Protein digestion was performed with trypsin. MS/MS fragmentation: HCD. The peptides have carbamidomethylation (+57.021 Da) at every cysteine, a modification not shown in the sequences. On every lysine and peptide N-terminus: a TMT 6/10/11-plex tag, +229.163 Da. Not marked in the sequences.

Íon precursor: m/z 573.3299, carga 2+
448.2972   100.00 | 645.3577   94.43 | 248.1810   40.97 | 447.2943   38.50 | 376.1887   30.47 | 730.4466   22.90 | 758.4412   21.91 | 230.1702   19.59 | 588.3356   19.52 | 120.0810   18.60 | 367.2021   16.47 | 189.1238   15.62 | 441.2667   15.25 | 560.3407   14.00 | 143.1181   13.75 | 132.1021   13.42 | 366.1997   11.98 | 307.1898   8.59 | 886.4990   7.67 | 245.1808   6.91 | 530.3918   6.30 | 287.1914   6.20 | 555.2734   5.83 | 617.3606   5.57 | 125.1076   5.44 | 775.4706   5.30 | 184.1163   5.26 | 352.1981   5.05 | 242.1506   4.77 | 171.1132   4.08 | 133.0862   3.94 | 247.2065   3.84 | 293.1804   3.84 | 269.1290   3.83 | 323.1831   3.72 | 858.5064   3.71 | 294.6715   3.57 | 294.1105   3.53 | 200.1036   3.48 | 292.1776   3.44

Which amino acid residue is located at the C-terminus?
Leucine or isoleucine (L/I).

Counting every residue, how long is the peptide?
It contains 10 residues.

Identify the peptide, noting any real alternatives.
1. GPGFGLQAGL (99%)

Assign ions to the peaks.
{"120.0810": "imm. F", "132.1021": "y1", "171.1132": "y2-H2O", "189.1238": "y2", "230.1702": "whole tag", "242.1506": "y3-H2O", "287.1914": "b1", "441.2667": "b3", "560.3407": "a4", "588.3356": "b4", "617.3606": "a5", "645.3577": "b5", "730.4466": "a6", "758.4412": "b6", "858.5064": "a7", "886.4990": "b7"}